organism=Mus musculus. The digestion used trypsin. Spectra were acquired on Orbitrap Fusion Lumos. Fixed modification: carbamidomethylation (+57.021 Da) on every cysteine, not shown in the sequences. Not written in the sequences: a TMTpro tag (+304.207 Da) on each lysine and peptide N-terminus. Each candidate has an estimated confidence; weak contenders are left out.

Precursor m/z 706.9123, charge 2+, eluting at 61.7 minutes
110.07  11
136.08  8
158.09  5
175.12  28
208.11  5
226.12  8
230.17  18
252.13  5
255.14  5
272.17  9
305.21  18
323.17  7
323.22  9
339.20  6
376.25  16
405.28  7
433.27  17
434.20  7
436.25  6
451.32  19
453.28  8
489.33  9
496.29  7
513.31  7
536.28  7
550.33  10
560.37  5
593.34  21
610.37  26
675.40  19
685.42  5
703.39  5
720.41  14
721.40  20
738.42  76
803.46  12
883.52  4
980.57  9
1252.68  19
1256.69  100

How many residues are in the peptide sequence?
Peptide length = 11 residues.

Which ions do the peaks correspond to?
738.42  y7
175.12  y1
610.37  y6
593.34  y6-NH3
721.40  y7-NH3
675.40  b4
305.21  whole tag
376.25  b1
803.46  b5
489.33  b2
226.12  int(QP)
496.29  y5-NH3
513.31  y5
323.17  int(QPP)
436.25  int(PPGAL)
339.20  int(PGAL)
252.13  int(PPG)
560.37  b3
158.09  y1-NH3

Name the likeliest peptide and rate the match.
ALADQPPGALR
Confidence: 99%

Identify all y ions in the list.
y1, y5, y6 and y7.

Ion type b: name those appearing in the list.
b1, b2, b3, b4 and b5.

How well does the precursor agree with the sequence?
With a calculated m/z of 706.9127, the error comes to -0.5 ppm.

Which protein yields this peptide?
Ncbp2 antisense 2 (head to head) (Ncbp2as2, A0A0J9YTR2), residues 53 to 63.